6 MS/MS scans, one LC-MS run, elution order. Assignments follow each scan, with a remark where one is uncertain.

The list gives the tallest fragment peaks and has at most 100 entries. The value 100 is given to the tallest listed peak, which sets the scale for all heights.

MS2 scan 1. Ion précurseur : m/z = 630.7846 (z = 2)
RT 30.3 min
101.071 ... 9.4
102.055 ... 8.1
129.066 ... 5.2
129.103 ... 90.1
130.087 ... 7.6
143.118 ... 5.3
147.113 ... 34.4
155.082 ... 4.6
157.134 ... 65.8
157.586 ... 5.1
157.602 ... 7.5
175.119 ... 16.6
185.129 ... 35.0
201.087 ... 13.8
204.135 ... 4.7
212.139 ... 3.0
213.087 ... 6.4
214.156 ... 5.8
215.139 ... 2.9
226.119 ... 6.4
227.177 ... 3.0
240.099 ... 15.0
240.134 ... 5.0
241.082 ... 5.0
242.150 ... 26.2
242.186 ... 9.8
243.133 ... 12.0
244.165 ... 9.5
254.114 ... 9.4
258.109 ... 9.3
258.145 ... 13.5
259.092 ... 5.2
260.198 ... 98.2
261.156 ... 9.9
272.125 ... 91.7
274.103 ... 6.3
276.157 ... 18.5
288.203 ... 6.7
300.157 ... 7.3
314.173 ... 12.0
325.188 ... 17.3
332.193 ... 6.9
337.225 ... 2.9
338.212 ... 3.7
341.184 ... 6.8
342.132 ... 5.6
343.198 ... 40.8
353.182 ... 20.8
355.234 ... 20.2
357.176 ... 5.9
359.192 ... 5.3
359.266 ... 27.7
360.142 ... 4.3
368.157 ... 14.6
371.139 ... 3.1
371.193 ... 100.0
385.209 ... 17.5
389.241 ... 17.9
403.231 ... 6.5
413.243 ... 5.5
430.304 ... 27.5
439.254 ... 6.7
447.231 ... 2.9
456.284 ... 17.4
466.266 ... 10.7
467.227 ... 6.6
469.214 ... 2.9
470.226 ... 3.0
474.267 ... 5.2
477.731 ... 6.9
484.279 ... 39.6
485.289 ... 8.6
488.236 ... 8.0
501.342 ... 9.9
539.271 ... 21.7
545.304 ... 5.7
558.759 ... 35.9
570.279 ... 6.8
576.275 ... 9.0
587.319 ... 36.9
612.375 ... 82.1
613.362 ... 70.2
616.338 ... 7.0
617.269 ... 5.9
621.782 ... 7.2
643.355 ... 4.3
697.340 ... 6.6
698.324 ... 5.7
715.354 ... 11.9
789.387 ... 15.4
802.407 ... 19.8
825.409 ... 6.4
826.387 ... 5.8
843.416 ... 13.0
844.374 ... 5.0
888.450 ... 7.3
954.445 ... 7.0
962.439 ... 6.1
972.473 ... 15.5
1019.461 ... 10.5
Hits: {"SGPGC[+57.0215]GEAAAAAGGK": "90%"}
Elemental formula: C49H81N17O20S
Monoisotopic mass: 1259.5564 Da
Precursor mass error: -1.4 ppm
Organism: Gallus gallus
Identified fragments: 129.103 y1-H2O, 558.759 y13^2, 147.113 y1, 802.407 y10, 1019.461 y12, 261.156 y3, 102.055 E immonium, 130.087 y1-NH3, 621.782 precursor-H2O^2, 616.338 y8, 332.193 y4, 403.231 y5, 962.439 y11, 545.304 y7, 474.267 y6, 204.135 y2

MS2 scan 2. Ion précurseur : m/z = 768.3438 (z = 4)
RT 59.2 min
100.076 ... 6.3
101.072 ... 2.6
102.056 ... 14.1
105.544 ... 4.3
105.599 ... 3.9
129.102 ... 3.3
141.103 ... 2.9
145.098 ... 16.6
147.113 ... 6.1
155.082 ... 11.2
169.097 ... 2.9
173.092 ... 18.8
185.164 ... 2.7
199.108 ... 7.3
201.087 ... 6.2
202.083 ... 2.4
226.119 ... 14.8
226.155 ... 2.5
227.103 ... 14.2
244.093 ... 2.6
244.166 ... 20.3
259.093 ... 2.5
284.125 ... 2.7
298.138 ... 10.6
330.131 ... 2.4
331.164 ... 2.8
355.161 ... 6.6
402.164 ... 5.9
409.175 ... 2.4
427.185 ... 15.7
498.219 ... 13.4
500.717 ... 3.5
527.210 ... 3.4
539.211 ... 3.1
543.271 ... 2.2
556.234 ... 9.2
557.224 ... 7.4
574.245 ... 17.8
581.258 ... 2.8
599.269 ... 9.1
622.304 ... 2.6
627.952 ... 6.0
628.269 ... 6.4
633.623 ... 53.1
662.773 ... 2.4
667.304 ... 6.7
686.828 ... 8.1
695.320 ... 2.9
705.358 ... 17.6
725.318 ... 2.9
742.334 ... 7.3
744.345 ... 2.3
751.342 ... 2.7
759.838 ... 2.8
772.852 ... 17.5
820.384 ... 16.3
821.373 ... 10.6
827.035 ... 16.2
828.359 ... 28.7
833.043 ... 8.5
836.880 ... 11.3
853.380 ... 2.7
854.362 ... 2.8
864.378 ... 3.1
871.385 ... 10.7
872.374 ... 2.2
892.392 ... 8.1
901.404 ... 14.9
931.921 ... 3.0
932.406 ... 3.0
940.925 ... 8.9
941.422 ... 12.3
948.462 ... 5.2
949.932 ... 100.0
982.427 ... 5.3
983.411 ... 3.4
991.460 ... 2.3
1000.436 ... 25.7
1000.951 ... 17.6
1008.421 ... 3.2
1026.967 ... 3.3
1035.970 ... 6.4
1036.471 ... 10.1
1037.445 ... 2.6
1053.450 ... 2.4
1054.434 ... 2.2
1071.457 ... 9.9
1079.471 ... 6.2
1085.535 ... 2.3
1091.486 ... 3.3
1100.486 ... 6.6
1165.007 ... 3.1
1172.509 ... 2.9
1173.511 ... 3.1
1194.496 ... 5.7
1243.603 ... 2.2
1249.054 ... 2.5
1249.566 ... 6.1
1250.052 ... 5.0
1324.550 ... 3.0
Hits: {"ATASNEPAEEATPEQGDEGTHKN[+0.9840]GEQFPK": "98%"}
Elemental formula: C127H192N36O53
Monoisotopic mass: 3069.3435 Da
Precursor mass error: +0.8 ppm
Organism: Gallus gallus
Identified fragments: 949.932 y17^2, 633.623 y17^3, 828.359 y15-NH3^2, 1000.436 b10, 244.166 y2, 173.092 b2, 574.245 b6, 705.358 y6, 772.852 y14^2, 145.098 a2, 820.384 y7, 427.185 internal EPAE, 901.404 y16^2, 226.119 b3-H2O, 227.103 internal EP, 102.056 E immonium, 498.219 internal PAEEA, 941.422 y17-NH3^2, 836.880 y15^2, 155.082 b2-H2O, 871.385 b9, 298.138 internal EPA, 1036.471 y19^2+i, 1071.457 b11, 556.234 b6-H2O, 599.269 internal PAEEAT, 940.925 y17-H2O^2, 833.043 y23^3, 686.828 y12^2, 892.392 y16-H2O^2, 557.224 b6-NH3, 199.108 internal TP, 742.334 b8, 667.304 y18^3, 1100.486 y20^2, 355.161 internal PEQ, 1035.970 y19^2, 201.087 internal AE, 1249.566 y23^2+i, 147.113 y1, 402.164 internal ASNE, 527.210 internal PEQGD, 1091.486 y20-H2O^2, 1026.967 y19-H2O^2, 129.102 y1-H2O, 1165.007 y21^2, 1173.511 b12+i, 141.103 internal PA-CO, 725.318 b8-NH3, 169.097 internal PA, 1172.509 b12, 331.164 b4, 854.362 b9-NH3, 853.380 b9-H2O, 244.093 internal NE, 101.072 Q immonium, 622.304 y11^2, 259.093 internal EE, 226.155 y2-H2O, 1249.054 y23^2, 330.131 internal AEE, 1053.450 b11-H2O, 202.083 internal SN, 744.345 y13^2, 1085.535 y9, 991.460 y18-H2O^2, 1243.603 y11, 543.271 y9^2, 1054.434 b11-NH3

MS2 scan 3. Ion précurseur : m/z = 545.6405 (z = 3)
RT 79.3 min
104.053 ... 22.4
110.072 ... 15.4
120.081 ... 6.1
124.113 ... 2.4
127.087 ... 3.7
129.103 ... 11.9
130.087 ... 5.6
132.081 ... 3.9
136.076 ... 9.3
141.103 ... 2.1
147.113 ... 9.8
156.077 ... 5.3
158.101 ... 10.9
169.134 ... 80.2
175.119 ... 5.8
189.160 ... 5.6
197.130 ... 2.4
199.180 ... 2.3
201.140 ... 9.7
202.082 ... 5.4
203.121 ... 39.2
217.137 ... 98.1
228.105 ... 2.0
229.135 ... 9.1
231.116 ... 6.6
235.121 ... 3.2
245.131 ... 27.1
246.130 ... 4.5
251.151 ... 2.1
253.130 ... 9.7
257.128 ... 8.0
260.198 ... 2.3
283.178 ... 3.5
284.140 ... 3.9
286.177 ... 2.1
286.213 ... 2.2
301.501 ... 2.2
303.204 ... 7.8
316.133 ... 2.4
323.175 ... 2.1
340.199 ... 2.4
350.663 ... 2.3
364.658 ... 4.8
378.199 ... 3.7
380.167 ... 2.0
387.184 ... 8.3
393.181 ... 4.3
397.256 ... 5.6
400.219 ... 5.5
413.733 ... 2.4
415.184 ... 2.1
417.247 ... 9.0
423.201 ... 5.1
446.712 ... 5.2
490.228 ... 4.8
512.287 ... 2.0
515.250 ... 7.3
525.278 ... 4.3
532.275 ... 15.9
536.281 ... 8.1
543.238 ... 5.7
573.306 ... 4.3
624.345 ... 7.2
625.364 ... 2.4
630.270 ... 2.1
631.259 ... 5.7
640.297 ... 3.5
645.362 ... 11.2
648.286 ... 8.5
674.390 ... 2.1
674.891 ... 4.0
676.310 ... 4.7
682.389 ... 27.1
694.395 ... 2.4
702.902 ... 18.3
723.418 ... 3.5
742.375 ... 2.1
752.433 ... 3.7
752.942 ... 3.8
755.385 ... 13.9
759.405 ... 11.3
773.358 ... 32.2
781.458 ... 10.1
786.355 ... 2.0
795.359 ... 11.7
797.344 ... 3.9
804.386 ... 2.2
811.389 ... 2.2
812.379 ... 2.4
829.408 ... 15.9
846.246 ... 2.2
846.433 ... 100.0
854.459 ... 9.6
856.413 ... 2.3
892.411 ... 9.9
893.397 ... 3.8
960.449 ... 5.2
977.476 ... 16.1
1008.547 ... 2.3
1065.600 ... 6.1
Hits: {"MVGPK[+57.0215]GQVVGIDHIK": "75%", "anything else": "25%"}
Identified fragments: 203.121 a2, 682.389 y6, 104.053 M immonium, 702.902 y13^2, 110.072 H immonium, 755.385 b7, 129.103 y1-H2O, 781.458 y7, 147.113 y1, 854.459 b8, 231.116 b2, 1065.600 y10, 130.087 y1-NH3, 397.256 y3, 423.201 internal GIDH, 752.433 y14^2, 378.199 b7^2, 625.364 y5, 694.395 y13-NH3^2, 340.199 internal GPK[+57.0215], 260.198 y2, 674.390 y12^2, 512.287 y4

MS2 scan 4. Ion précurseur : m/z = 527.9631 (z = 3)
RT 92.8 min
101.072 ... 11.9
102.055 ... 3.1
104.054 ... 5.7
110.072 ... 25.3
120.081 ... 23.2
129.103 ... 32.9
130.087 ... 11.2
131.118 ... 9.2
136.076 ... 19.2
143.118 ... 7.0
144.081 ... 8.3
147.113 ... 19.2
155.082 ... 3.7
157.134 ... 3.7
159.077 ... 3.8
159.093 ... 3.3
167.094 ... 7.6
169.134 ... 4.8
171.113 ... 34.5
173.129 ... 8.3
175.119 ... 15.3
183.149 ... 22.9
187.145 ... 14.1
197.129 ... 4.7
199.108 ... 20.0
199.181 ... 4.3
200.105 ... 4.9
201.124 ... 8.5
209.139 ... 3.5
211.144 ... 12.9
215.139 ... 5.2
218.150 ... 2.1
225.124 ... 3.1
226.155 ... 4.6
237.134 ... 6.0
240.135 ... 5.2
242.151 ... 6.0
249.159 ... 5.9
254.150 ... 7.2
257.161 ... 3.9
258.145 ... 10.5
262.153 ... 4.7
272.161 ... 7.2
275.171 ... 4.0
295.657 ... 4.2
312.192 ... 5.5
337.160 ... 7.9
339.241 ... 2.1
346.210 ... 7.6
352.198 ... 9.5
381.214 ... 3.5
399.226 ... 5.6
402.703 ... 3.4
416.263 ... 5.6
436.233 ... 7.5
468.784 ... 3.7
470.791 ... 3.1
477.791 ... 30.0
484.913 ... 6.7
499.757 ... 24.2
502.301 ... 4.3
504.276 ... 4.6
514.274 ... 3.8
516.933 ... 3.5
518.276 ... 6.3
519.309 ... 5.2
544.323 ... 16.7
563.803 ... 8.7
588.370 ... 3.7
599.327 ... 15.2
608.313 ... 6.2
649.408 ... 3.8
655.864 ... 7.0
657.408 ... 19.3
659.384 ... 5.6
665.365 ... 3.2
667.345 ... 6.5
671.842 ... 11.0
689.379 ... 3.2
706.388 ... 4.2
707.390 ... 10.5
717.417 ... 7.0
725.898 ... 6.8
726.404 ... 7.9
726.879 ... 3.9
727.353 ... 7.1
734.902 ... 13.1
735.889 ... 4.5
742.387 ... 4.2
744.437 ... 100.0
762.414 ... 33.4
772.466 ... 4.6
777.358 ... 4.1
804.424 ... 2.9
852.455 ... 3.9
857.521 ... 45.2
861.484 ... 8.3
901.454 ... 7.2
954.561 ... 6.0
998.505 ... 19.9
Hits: {"LGTIAAH[+57.0215]VPYGVAQK": "75%", "anything else": "25%"}
Identified fragments: 171.113 b2, 762.414 y7, 129.103 y1-H2O, 110.072 H immonium, 136.076 Y immonium, 147.113 y1, 599.327 y11^2, 734.902 y14^2, 101.072 Q immonium, 130.087 y1-NH3, 258.145 y2-NH3, 352.198 b7-H2O^2, 563.803 y10^2, 861.484 y8, 337.160 internal AAH[+57.0215], 726.404 y14-H2O^2+i, 346.210 y3, 436.233 internal AAH[+57.0215]V, 272.161 b3, 254.150 b3-H2O, 655.864 y12^2, 143.118 a2, 725.898 y14-H2O^2, 502.301 y5, 706.388 y13^2, 275.171 y2, 257.161 y2-H2O, 665.365 y6

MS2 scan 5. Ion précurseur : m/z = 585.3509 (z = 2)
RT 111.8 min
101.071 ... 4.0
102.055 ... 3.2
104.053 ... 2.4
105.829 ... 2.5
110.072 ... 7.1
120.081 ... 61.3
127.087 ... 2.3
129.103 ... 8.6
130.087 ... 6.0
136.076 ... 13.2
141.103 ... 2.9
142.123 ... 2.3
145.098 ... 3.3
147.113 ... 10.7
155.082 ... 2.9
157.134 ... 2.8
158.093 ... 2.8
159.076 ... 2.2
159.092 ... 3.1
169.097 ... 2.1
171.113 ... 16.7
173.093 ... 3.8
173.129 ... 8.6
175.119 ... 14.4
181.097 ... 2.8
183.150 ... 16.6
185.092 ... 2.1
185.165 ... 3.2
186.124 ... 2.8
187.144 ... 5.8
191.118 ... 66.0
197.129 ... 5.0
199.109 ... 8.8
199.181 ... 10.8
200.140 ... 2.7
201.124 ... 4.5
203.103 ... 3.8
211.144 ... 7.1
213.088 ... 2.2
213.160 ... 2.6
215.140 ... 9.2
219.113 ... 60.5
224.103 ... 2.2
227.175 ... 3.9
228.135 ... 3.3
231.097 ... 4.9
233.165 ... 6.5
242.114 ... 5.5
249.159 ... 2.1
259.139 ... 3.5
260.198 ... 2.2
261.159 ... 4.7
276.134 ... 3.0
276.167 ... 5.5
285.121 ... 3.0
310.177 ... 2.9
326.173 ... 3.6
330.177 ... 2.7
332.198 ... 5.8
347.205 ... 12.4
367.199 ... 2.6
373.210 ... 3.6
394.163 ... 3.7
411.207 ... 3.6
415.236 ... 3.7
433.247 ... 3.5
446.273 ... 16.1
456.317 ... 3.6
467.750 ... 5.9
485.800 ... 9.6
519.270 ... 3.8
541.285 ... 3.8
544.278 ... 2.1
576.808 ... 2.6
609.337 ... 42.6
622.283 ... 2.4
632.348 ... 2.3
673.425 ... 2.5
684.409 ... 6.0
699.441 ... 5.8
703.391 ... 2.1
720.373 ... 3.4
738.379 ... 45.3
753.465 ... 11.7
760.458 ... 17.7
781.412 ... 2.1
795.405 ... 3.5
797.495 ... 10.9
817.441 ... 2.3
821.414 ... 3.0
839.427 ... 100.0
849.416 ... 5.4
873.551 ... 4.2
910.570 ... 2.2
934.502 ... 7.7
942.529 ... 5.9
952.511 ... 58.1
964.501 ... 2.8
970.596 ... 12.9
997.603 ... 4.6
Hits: {"ATSILNNPIVK": "55%", "PTPISTAQLLK isolated at M+1": "15%", "anything else": "30%"}
Identified fragments (best match): 797.495 y7, 147.113 y1, 129.103 y1-H2O, 130.087 y1-NH3, 684.409 y6, 242.114 b3-H2O, 997.603 y9, 173.093 b2, 373.210 b4, 456.317 y4, 145.098 a2, 155.082 b2-H2O, 910.570 y8

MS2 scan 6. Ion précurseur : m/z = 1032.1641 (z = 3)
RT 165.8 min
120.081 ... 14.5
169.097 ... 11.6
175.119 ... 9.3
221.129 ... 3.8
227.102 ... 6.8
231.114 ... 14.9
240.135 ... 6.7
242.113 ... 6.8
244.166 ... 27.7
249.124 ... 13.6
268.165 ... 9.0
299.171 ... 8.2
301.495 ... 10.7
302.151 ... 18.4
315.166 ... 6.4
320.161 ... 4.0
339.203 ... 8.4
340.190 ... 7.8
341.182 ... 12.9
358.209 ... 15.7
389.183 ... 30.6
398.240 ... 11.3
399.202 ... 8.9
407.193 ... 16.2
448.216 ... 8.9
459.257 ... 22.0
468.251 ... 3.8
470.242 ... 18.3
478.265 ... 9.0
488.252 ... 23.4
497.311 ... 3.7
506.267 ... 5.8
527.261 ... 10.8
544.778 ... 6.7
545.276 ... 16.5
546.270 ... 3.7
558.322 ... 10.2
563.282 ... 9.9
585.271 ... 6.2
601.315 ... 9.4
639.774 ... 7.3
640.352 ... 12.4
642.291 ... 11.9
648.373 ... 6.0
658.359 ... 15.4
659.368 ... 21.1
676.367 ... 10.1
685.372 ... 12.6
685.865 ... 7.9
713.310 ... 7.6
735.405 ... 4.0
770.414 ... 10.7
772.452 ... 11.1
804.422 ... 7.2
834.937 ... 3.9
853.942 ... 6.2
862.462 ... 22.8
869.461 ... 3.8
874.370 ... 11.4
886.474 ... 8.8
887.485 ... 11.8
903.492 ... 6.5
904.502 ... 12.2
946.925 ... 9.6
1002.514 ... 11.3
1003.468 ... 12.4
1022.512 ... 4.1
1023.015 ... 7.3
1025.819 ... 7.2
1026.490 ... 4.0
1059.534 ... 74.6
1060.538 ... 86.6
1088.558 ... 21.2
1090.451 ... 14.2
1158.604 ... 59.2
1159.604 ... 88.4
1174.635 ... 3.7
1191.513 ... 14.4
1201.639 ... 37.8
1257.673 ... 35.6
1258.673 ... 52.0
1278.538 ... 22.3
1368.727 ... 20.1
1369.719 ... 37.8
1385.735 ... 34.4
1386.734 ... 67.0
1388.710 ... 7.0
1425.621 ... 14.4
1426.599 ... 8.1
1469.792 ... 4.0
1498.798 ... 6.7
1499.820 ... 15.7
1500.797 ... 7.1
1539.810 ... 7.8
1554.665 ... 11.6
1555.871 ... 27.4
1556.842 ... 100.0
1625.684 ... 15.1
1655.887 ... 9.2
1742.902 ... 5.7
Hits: {"IRPNYFAPELPAVAEFSTSETMGHSADR isolated at M+1": "99%"}
Elemental formula: C136H205N37O44S
Monoisotopic mass: 3092.4662 Da
Organism: Gallus gallus
Identified fragments: 1201.639 b10, 1369.719 b12, 862.462 b7, 1278.538 y12, 1088.558 b9, 545.276 b9^2+i, 1625.684 y15, 120.081 F immonium, 1425.621 y13, 1191.513 y11, 1090.451 y10, 685.372 b12^2, 1003.468 y19^2, 642.291 y6, 1554.665 y14, 874.370 y8, 1002.514 b18^2, 770.414 b14^2, 676.367 b12-H2O^2, 946.925 y18^2, 601.315 b10^2, 175.119 y1, 268.165 internal PAV, 448.216 y4, 339.203 internal PAVA, 1539.810 b14, 713.310 y13^2, 639.774 y12^2, 1025.819 precursor-H2O^3, 544.778 b9^2, 585.271 y5, 834.937 b15^2

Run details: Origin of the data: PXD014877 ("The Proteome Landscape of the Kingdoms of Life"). Conditions of this sample: organism: Gallus gallus; fraction: high-pH fraction 7. The sample was digested using trypsin. MS/MS on Q Exactive, fragmentation by HCD.